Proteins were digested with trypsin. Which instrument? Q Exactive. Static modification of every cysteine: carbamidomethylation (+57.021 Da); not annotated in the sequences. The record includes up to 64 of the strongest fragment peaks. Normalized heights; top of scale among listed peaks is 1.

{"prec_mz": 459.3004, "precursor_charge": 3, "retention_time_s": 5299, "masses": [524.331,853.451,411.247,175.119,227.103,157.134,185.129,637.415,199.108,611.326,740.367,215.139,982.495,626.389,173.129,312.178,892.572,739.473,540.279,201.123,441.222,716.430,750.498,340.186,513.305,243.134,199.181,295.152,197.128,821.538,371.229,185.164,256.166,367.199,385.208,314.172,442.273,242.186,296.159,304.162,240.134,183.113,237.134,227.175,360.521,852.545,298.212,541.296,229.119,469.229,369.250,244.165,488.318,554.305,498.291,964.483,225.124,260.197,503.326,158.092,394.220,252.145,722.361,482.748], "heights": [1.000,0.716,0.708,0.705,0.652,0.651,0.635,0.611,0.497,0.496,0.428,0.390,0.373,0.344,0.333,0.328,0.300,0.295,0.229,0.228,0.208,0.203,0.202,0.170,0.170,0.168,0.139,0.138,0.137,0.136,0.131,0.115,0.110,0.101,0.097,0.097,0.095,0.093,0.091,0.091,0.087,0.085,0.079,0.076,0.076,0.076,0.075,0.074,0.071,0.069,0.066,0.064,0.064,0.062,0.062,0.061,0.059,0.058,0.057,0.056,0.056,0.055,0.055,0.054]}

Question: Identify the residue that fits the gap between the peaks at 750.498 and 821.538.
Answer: The spacing of 71.040 matches alanine (A), whose residue mass is 71.037.

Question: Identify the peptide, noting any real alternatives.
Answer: {"IKEIAALLLVHR": "very high"}

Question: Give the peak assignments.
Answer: y1 +R = 175.119, y2 +H = 312.178, y3 +V = 411.247, y4 +L = 524.331, y5 +L = 637.415, y6 +L = 750.498, y7 +A = 821.538, y8 +A = 892.572, b2 +IK = 242.186, b3 +E = 371.229, b6 +IAA = 626.389, b7 +L = 739.473, y1-NH3 = 158.092, y2-NH3 = 295.152, y3-NH3 = 394.220, IAA internal = 256.166, EIA-H2O internal = 296.159, ALL internal = 298.212, EIA internal = 314.172, IAAL internal = 369.250, EIAA internal = 385.208

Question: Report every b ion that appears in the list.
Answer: b2, b3, b6 and b7.

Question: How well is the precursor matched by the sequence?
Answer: The mass error is +6.0 ppm, as the calculated m/z is 459.2976.

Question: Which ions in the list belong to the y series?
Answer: y1, y2, y3, y4, y5, y6, y7 and y8.

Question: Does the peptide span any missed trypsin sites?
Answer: Number missed: 1, directly after K2.